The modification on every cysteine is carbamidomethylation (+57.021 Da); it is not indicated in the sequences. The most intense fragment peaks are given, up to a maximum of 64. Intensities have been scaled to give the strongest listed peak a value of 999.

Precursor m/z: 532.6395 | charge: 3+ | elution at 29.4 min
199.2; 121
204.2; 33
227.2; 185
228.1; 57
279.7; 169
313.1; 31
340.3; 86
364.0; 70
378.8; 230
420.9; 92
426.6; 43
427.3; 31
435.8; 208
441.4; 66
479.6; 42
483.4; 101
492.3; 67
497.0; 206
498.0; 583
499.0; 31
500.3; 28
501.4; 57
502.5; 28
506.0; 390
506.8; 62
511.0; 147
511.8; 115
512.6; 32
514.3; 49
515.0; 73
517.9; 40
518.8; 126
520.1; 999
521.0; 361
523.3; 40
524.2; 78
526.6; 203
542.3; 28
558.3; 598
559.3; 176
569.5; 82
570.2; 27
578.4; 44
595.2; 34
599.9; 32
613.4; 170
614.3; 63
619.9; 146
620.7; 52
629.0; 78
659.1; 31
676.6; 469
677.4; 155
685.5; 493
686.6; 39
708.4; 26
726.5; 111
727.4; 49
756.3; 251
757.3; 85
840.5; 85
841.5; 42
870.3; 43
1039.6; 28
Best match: LILTTAINPTPAGEGK (high)
Mass error: +2.3 ppm | Cleavages seen: 9 of 15 | Protein match: Formate--tetrahydrofolate ligase (fhs, A0AAC9QSG9) | Taxon: Eubacterium limosum | Neutral mass: 1594.897 Da | Stretches of unproven order: P9-T10, P11-E14, G15-K16
Peak identities: 204.2 -> y2; 558.3 -> y6; 279.7 -> y6^2+; 756.3 -> y8; 378.8 -> y8^2+; 870.3 -> y9; 435.8 -> y9^2+; 492.3 -> y10^2+; 578.4 -> y12^2+; 629.0 -> y13^2+; 685.5 -> y14^2+; 227.2 -> b2; 340.3 -> b3; 441.4 -> b4; 542.3 -> b5; 613.4 -> b6; 726.5 -> b7; 840.5 -> b8; 420.9 -> b8^2+; 520.1 -> b10^2+; 483.4 -> y10-H2O^2+; 518.8 -> y11-H2O^2+; 569.5 -> y12-H2O^2+; 619.9 -> y13-H2O^2+; 676.6 -> y14-H2O^2+; 708.4 -> b7-H2O; 511.0 -> b10-H2O^2+; 199.2 -> a2; 526.6 -> precursor-H2O^3+; 559.3 -> y6 isotope; 614.3 -> b6 isotope; 727.4 -> b7 isotope; 757.3 -> y8 isotope; 841.5 -> b8 isotope

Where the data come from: Biological source: Eubacterium limosum. Experimental condition: strain: ATCC 8486; genome: CP019962.1; material: cells; treatment: gamma-butyrobetaine as growth substrate; dose: 50 mM; medium: defined anaerobic low salt medium. Protein cleavage by trypsin. Instrument | Orbitrap Fusion. Expect fragment mass errors of up to 0.5 m/z.